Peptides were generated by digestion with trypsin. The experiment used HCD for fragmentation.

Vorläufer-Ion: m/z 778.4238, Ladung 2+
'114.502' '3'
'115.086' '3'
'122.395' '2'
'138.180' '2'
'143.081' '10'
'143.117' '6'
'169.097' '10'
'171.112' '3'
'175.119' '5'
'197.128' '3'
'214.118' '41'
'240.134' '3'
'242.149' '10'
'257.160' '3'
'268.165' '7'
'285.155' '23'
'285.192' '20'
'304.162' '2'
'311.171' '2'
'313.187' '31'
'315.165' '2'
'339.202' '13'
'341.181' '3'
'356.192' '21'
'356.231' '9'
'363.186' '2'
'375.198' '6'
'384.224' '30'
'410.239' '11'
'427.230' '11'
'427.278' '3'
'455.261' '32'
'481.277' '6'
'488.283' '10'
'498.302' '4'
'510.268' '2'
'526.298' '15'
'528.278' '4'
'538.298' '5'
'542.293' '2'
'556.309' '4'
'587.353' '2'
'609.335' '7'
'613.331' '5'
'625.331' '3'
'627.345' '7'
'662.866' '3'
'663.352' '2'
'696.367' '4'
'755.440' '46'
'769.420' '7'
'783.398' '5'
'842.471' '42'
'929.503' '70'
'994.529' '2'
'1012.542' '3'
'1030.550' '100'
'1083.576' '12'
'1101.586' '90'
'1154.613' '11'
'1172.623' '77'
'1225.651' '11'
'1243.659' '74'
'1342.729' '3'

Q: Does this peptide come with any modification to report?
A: Modifications to report: none.

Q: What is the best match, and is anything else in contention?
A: AAAVAAATSSPAVLAER
Confidence: 0.99

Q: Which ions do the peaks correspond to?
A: 175.119 (y1), 304.162 (y2), 375.198 (y3), 488.283 (y4), 587.353 (y5), 755.440 (y7), 842.471 (y8), 929.503 (y9), 1030.550 (y10), 1101.586 (y11), 1172.623 (y12), 1243.659 (y13), 1342.729 (y14), 143.081 (b2), 214.118 (b3), 313.187 (b4), 384.224 (b5), 455.261 (b6), 526.298 (b7), 627.345 (b8), 1012.542 (y10-H2O), 1083.576 (y11-H2O), 542.293 (y11-H2O++), 1154.613 (y12-H2O), 1225.651 (y13-H2O), 613.331 (y13-H2O++), 662.866 (y14-H2O++), 663.352 (y14-NH3++), 609.335 (b8-H2O), 696.367 (b9-H2O), 783.398 (b10-H2O), 115.086 (a2), 285.192 (a4), 356.231 (a5), 498.302 (a7), 769.420 (parent-H2O++), 143.117 (int. AV-CO), 169.097 (int. PA), 171.112 (int. AV), 242.149 (int. AAV), 268.165 (int. PAV), 315.165 (int. AAAT)

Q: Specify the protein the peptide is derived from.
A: Zinc finger, GATA-type protein, transcription factor (Rt10032_c01g0449, A0A511K7V5, Rhodotorula toruloides), residues 532 to 548 (shared; other genes: 3).

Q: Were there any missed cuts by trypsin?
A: No missed cleavages.

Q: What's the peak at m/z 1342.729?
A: What appears at m/z 1342.729 is y14, namely the last 14 residues (VAAATSSPAVLAER), charge 1+.